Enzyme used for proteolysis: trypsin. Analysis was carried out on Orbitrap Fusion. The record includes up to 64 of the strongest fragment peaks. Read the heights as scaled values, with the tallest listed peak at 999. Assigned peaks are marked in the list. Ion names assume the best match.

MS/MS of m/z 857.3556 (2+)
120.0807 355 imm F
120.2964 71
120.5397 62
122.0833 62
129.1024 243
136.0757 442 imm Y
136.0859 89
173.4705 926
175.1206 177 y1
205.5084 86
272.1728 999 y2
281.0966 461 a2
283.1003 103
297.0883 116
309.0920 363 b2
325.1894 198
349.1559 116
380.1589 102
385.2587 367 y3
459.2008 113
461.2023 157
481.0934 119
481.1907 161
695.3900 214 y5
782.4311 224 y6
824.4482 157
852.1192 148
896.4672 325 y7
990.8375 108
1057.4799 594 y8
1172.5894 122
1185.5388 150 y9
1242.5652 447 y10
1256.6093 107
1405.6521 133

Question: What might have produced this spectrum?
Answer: FC(cm)YGQC(cm)NSFYIPR 0.99

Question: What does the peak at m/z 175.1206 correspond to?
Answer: The peak at m/z 175.1206 is assigned to y1, which represents the last residue (R), charge 1+.

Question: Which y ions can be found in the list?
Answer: y1, y2, y3, y5, y6, y7, y8, y9 and y10.